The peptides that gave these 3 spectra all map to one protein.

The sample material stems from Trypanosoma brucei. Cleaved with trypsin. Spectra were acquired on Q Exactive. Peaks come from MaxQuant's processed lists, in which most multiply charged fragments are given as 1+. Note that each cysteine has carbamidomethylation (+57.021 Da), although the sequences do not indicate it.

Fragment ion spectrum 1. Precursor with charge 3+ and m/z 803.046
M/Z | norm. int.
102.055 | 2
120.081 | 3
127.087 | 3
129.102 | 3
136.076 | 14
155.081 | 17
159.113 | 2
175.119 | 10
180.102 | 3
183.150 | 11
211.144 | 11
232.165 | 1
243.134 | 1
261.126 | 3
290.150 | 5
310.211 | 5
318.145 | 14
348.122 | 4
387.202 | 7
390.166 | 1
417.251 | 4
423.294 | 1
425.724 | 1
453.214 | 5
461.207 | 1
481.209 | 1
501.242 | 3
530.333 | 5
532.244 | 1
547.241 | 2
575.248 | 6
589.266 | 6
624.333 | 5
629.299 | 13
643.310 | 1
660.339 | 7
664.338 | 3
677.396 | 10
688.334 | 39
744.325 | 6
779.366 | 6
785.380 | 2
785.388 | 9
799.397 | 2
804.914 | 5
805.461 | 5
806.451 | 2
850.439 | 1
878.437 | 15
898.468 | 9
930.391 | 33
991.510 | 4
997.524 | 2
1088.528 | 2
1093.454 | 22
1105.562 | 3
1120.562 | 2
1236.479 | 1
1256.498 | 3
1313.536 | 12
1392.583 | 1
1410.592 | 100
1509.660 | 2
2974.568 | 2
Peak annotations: 102.055 [Imm-E], 127.087 [internal-PG-28], 136.076 [Imm-Y], 155.081 [internal-PG], 175.119 [y_1], 183.150 [internal-PI-28], 211.144 [internal-PI], 261.126 [b_2], 290.150 [y_2], 310.211 [internal-VPI], 318.145 [internal-PGY], 348.122 [internal-M[Oxidation]EA], 387.202 [y_3], 390.166 [b_3], 461.207 [b_4], 481.209 [internal-PGYY], 501.242 [y_4], 532.244 [b_5], 589.266 [b_6], 624.333 [b_7-64], 629.299 [y_5], 660.339 [a_7], 688.334 [b_7], 744.325 [y_6], 785.388 [b_8], 898.468 [b_9], 930.391 [y_8], 1093.454 [y_9], 1313.536 [y_11], 1392.583 [y_12-18], 1410.592 [y_12], 1509.660 [y_13]
Candidate peptides:
1) IM[Oxidation]EAAGVPIVPGYYGEDQNPDR: 99%

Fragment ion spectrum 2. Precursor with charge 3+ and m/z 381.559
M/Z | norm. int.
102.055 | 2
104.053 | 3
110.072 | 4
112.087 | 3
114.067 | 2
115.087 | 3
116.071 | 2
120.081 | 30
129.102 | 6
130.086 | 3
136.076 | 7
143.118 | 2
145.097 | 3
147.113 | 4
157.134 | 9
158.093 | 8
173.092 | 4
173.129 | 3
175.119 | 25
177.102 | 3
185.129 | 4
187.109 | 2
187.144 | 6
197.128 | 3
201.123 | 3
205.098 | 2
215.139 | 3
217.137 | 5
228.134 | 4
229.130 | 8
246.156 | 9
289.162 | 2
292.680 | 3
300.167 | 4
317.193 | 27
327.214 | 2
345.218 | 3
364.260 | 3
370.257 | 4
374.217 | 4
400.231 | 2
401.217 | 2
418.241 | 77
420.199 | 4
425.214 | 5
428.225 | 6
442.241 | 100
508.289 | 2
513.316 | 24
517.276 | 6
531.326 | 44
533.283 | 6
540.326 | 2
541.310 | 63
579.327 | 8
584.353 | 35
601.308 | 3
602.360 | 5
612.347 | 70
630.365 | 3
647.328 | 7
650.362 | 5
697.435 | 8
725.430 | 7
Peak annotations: 112.087 [Imm-R-17], 145.097 [internal-TA-28], 157.134 [internal-AL-28], 158.093 [y_1-17], 173.092 [internal-TA], 175.119 [y_1], 185.129 [internal-AL], 187.144 [internal-LT-28], 197.128 [internal-LT-18], 215.139 [internal-LT], 229.130 [y_2-17], 246.156 [y_2], 292.680 [y_6-18^2], 300.167 [y_3-17], 317.193 [y_3], 327.214 [b_3], 400.231 [y_4-18], 401.217 [y_4-17], 418.241 [y_4], 425.214 [b_4-17], 442.241 [b_4], 513.316 [y_5-18], 531.326 [y_5], 541.310 [b_5], 584.353 [y_6-18], 602.360 [y_6], 612.347 [b_6], 697.435 [a_7], 725.430 [b_7]
Candidate peptides:
1) RIGDVALTAAR: 99%

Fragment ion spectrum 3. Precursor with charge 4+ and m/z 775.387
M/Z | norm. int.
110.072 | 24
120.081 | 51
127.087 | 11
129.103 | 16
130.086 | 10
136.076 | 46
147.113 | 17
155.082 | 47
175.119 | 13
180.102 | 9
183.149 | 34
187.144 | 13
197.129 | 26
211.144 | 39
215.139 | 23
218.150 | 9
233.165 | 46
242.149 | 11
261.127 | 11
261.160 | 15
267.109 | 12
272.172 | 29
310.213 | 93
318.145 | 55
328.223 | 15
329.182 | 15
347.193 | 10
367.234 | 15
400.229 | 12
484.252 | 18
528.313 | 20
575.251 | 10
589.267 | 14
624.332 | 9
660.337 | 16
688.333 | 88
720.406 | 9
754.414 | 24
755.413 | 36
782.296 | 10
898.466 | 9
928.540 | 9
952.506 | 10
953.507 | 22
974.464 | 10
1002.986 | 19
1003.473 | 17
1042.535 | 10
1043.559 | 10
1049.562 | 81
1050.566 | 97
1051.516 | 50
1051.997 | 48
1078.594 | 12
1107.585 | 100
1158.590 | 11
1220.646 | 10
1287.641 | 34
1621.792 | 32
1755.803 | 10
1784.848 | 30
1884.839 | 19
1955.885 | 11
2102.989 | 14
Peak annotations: 110.072 [Imm-H], 129.103 [y_1-18], 130.086 [y_1-17], 136.076 [Imm-Y], 147.113 [y_1], 197.129 [b_2-64], 218.150 [y_2], 261.127 [b_2], 310.213 [internal-VPI], 318.145 [internal-PGY], 329.182 [y_3-18], 347.193 [y_3], 367.234 [internal-GVPI], 484.252 [y_4], 589.267 [b_6], 624.332 [b_7-64], 660.337 [a_7], 688.333 [b_7], 898.466 [b_9], 974.464 [y_16^2], 1078.594 [y_9], 1621.792 [y_14], 1784.848 [y_15]
Candidate peptides:
1) IM[Oxidation]EAAGVPIVPGYYGEDQNPDRLLHEAK: 99%

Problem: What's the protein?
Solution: 3-methylcrotonyl-CoA carboxylase, putative (Tb08.10K10.840, Q57YQ4).

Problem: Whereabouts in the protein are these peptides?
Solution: IMEAAGVPIVPGYYGEDQNPDR (132-153), IMEAAGVPIVPGYYGEDQNPDRLLHEAK (132-159), RIGDVALTAAR (264-274).

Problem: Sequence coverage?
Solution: Coverage: 39 of 678 residues, 6%.